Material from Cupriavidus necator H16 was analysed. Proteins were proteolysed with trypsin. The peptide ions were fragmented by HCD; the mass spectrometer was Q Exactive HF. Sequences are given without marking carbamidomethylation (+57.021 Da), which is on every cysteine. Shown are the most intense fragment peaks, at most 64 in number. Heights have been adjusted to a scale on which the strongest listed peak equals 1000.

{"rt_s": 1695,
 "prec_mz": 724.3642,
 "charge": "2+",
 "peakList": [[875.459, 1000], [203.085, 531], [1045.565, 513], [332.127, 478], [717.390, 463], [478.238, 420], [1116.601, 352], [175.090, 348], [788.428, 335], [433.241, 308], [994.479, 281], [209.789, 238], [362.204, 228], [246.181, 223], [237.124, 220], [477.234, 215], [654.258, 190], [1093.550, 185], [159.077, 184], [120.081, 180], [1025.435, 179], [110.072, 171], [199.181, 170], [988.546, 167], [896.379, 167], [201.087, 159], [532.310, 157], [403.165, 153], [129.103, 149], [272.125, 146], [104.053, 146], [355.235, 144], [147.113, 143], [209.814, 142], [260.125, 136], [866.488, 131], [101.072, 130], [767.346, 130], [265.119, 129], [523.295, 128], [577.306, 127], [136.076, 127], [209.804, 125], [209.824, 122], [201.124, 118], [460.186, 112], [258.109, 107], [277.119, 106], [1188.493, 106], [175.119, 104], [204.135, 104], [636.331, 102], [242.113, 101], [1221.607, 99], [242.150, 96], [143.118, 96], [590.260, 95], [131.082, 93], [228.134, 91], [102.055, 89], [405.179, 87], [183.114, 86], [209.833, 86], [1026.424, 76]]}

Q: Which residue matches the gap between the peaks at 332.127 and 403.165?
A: Difference 71.038, in line with alanine (A) (residue mass 71.037).

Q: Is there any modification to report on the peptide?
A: Negative.

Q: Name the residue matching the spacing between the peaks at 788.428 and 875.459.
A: A difference of 87.031 is observed; it matches serine (S), residue mass 87.032.

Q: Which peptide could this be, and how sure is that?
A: MAEAGLSAGQVAGTGK 0.99

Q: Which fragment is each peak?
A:
y1	147.113
y2	204.135
y4	362.204
y5	433.241
y6	532.310
y8	717.390
y9	788.428
y10	875.459
y11	988.546
y12	1045.565
y13	1116.601
b2	203.085
b3	332.127
b4	403.165
b5	460.186
y1-H2O	129.103
a2	175.090
internal SA-CO	131.082
internal SA	159.077
internal LS-H2O	183.114
internal AE	201.087
internal LS	201.124
internal QV	228.134
internal AGL	242.150
internal EAG	258.109
internal AEA	272.125
imm. Q	101.072
imm. E	102.055
imm. M	104.053

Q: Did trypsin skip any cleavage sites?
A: None.

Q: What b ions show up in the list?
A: b2, b3, b4 and b5.

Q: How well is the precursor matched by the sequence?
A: The theoretical value, m/z 724.3641, yields a relative error of +0.1 ppm.